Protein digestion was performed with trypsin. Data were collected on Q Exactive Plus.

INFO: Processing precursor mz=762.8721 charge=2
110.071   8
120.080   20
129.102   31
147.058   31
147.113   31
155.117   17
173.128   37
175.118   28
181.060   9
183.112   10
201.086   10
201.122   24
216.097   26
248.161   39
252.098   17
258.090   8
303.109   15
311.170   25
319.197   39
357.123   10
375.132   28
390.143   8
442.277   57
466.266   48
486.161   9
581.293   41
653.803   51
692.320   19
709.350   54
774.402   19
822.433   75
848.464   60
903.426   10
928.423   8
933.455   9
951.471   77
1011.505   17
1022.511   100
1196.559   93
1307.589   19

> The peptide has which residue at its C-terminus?
Lysine, i.e. K.

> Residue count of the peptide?
Length: 13 residues.

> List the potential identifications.
LSQC[+71.0371]AEIQDFATK (prob. 90%)

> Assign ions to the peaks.
120.08 (F immonium), 129.10 (y1-H2O), 147.11 (y1), 173.13 (a2), 183.11 (b2-H2O), 201.09 (int AE), 201.12 (b2), 216.10 (int SQ), 248.16 (y2), 303.11 (int QC[+71.0371]), 311.17 (b3-H2O), 319.20 (y3), 357.12 (int C[+71.0371]AE-H2O), 375.13 (int C[+71.0371]AE), 390.14 (int SQC[+71.0371]), 466.27 (y4), 581.29 (y5), 653.80 (y11-H2O²⁺), 692.32 (y6-NH3), 709.35 (y6), 822.43 (y7), 951.47 (y8), 1022.51 (y9), 1196.56 (y10), 1307.59 (y11-NH3)

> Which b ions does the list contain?
b2.

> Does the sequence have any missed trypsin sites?
There are none.

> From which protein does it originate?
Fermitin family homolog 1 (Fermt1, P59113), residues 325 to 337.